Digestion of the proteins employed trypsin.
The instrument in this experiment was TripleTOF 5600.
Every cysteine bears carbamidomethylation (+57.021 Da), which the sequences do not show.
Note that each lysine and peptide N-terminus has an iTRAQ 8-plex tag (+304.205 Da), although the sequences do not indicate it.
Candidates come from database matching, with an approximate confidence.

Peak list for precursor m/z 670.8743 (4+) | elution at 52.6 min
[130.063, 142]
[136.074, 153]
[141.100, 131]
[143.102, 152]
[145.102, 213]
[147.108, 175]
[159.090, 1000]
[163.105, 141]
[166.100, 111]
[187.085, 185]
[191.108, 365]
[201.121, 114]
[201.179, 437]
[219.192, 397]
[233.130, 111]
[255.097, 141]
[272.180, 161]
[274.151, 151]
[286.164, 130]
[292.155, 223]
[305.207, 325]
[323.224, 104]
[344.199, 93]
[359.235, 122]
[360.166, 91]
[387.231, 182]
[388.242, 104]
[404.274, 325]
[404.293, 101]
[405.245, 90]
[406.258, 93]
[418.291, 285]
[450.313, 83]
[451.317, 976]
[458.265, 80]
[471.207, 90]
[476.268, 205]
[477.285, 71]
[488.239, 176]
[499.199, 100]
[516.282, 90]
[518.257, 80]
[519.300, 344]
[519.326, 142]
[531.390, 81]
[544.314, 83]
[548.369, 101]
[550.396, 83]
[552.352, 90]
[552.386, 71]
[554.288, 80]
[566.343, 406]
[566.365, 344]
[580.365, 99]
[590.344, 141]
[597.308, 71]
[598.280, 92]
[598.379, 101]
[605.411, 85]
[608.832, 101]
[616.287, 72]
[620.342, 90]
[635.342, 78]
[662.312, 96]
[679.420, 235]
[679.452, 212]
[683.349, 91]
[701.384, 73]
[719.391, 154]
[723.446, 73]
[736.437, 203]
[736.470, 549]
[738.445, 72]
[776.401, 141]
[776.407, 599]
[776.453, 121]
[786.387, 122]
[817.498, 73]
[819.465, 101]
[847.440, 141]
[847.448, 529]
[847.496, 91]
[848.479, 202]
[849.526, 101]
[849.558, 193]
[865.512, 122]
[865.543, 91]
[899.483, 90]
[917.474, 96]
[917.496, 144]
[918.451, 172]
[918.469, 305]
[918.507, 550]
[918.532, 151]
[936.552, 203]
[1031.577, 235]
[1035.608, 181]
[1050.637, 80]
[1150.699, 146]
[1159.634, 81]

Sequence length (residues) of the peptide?
Peptide length = 20 residues.

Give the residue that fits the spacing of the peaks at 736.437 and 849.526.
Subtraction gives 113.089, which matches the residue mass of leucine or isoleucine (L/I) (113.084).

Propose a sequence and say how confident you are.
VN(deam)AEGAALQGSGWVWLGLDK (0.98)

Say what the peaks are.
mz,ion
451.317,y1
566.343,y2
679.420,y3
736.437,y4
849.526,y5
1035.608,y6
917.496,y14^2+
404.274,b1
519.300,b2
590.344,b3
719.391,b4
776.407,b5
847.448,b6
918.469,b7
1031.577,b8
1159.634,b9
701.384,b4-H2O
159.090,imm. W